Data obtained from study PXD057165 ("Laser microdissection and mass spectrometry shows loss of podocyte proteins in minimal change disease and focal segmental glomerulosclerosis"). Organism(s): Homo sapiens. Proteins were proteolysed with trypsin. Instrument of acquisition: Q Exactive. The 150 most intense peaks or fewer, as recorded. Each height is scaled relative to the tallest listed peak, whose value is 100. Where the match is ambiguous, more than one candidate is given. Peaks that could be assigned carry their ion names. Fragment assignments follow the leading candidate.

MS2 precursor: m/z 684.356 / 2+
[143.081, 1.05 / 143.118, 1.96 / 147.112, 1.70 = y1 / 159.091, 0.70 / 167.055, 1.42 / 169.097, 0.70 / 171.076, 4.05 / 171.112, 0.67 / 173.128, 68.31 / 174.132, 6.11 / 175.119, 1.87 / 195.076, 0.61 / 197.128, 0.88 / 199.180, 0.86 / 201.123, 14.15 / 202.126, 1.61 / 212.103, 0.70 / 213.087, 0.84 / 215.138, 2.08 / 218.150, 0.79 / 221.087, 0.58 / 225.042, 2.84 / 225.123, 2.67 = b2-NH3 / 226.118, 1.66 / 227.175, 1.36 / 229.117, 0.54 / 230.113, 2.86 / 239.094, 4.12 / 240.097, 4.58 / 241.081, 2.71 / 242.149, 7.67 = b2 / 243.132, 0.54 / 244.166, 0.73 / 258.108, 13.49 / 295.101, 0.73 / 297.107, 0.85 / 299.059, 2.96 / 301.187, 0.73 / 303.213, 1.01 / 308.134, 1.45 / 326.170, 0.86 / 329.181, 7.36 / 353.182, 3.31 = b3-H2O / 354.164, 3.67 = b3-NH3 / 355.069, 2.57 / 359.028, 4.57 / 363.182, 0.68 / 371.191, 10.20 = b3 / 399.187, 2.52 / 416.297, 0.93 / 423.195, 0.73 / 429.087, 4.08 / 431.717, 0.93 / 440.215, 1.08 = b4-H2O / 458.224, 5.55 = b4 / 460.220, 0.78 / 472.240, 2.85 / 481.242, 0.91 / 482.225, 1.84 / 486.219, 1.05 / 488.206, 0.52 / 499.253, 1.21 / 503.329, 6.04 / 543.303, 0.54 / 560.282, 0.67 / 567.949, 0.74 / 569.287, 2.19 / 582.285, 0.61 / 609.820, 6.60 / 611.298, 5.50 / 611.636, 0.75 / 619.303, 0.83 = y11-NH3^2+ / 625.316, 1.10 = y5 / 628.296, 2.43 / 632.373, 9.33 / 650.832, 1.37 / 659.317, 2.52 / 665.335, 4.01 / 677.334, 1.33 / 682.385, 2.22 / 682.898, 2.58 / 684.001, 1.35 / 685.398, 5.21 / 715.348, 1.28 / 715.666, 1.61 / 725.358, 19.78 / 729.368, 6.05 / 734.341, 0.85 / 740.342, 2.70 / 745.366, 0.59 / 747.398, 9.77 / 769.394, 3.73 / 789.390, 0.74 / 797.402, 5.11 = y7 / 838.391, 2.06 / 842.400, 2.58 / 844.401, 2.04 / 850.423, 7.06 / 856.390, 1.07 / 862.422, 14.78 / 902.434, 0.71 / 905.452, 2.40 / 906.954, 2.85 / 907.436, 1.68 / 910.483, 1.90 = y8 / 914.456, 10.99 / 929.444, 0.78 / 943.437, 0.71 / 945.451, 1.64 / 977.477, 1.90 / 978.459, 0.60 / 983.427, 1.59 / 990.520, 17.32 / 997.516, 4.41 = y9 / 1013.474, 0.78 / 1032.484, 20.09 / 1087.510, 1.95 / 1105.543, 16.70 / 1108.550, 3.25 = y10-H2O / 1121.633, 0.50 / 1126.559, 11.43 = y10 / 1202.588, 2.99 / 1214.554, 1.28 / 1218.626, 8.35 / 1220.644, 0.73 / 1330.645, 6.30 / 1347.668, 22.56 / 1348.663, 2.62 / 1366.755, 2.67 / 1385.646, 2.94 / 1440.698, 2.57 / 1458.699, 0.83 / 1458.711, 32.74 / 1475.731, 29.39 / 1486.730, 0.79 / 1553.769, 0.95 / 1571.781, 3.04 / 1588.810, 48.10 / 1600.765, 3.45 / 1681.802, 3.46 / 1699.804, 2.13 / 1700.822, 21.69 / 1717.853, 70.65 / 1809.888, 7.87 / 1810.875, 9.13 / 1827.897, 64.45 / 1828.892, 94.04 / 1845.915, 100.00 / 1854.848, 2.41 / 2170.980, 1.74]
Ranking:
- LQESLATTETFK [90%]
Theoretical neutral mass: 1366.6980 Da; Share of listed intensity explained: 6%; Backbone bonds with an ion: 6 of 11; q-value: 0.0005; Protein match: Long-chain fatty acid transport protein 3 (SLC27A3, Q5K4L6); Residues: 624-635; Species: Homo sapiens